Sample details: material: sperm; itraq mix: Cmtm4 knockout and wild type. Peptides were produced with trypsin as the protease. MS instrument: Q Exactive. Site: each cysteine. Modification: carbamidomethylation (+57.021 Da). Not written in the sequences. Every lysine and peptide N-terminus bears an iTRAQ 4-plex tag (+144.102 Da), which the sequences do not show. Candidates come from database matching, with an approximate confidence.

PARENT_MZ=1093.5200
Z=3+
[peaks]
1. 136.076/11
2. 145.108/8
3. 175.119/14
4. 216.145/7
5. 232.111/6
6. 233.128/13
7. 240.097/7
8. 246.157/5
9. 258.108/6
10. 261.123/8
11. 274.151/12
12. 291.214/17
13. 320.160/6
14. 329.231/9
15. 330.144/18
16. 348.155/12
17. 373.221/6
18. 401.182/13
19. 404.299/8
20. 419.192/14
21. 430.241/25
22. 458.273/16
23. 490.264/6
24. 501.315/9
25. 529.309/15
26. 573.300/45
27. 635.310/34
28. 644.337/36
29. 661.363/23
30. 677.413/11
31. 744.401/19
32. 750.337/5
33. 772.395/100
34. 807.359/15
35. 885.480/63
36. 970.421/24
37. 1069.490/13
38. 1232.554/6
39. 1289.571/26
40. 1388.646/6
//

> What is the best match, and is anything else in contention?
1) ALEDAQIPYSAVEQACVGYVYGDSTSGQR (confidence 99%)

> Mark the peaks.
136.076 Y immonium, 145.108 whole tag, 175.119 y1, 216.145 b1, 233.128 internal-PY-CO, 240.097 internal-EQ-H2O, 258.108 internal-EQ, 261.123 internal-PY, 320.160 internal-VGY, 329.231 b2, 330.144 internal-PYS-H2O, 348.155 internal-PYS, 419.192 internal-PYSA, 458.273 b3, 573.300 b4, 635.310 y6, 644.337 b5, 744.401 a6, 750.337 y7, 772.395 b6, 807.359 y8, 885.480 b7, 970.421 y9, 1069.490 y10, 1232.554 y11, 1289.571 y12, 1388.646 y13

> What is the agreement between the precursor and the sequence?
The calculated m/z equals 1093.5179; accordingly, the error equals +1.9 ppm.